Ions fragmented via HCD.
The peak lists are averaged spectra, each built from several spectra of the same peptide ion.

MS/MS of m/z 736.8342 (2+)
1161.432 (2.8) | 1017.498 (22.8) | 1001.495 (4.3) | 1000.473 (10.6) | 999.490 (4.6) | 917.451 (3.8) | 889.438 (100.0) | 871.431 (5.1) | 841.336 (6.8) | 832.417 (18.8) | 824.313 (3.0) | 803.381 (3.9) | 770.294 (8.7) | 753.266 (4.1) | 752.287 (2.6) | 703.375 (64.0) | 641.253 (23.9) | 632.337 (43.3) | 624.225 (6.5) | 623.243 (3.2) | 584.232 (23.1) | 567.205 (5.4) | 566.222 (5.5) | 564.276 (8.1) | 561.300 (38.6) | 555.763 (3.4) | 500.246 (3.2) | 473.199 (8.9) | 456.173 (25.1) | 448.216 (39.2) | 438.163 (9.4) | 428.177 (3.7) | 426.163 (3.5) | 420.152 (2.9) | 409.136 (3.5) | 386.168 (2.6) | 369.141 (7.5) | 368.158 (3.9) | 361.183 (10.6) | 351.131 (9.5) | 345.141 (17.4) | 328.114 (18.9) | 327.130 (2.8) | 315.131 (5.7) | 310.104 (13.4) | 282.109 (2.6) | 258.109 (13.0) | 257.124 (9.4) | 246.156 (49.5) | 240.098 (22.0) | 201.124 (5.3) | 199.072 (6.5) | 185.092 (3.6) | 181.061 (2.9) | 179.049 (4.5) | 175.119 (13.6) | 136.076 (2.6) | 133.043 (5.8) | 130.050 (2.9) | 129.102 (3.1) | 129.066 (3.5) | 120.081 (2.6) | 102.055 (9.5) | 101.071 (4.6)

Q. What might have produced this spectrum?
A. Q[-17.0265]SEQQGEAALSDAR (high, 99%)

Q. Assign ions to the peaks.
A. imm(Q) (101.071); imm(E) (102.055); y1 (175.119); b2-H2O (181.061); b2 (199.072); LS internal (201.124); EQ-H2O internal (240.098); y2 (246.156); QQ internal (257.124); EQ internal (258.109); b3-H2O (310.104); QGE internal (315.131); SEQ-H2O internal (327.130); b3 (328.114); SEQ internal (345.141); y3 (361.183); EQQ-H2O internal (368.158); EQQ internal (386.168); a4 (428.177); b4-H2O (438.163); y4 (448.216); b4 (456.173); SEQQ internal (473.199); y10-H2O++ (500.246); y5 (561.300); y11-H2O++ (564.276); b5-H2O (566.222); b5-NH3 (567.205); b5 (584.232); b6-H2O (623.243); b6-NH3 (624.225); y6 (632.337); b6 (641.253); y7 (703.375); b7-H2O (752.287); b7-NH3 (753.266); b7 (770.294); b8-NH3 (824.313); y8 (832.417); b8 (841.336); y9-H2O (871.431); y9 (889.438); y10-H2O (999.490); y10-NH3 (1000.473); y10 (1017.498)